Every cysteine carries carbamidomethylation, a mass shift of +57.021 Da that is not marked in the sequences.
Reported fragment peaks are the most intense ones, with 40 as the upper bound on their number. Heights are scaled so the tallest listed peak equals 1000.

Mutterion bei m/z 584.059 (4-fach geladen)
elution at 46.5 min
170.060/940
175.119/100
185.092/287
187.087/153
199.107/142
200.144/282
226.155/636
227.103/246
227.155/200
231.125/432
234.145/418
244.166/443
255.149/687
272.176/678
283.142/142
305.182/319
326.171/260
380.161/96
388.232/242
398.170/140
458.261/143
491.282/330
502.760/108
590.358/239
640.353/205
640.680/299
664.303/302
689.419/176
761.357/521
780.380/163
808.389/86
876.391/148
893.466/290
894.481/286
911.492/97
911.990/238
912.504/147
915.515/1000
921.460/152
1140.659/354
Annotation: y2 at 234.145 | a2 at 272.176 | y3 at 305.182 | int. LDP at 326.171 | y9^2 at 458.261 | y5 at 491.282 | y6 at 590.358 | y18^3 at 640.353 | y7 at 689.419 | y17^2 at 911.492 | y9 at 915.515 | y11 at 1140.659
Call: WLDPSEAEKHPKPEVVSVASK
Posterior probability: 0.90
Formula: C105H165N27O33; Calculated mass: 2332.2063 Da; Intensity explained: 35%; Bonds covered: 9 of 20; From protein: Signal peptidase complex subunit 1 (At2g22425, Q944J0); Organism: Arabidopsis thaliana; Measured neutral mass: 2332.207 Da

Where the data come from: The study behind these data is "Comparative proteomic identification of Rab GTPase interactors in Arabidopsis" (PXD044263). The origin of the sample is Arabidopsis thaliana. Sample conditions: strain: Col-0; material: roots; treatment: naphthyl acetic acid; dose: 5 µM; time: 3 days after treatment (17 days growth); medium: 0.3x Murashige and Skoog, 1% sucrose, liquid; extract: anti-GFP co-immunoprecipitation of crosslinked microsomes. The protease here was trypsin. Spectrometer: Q Exactive.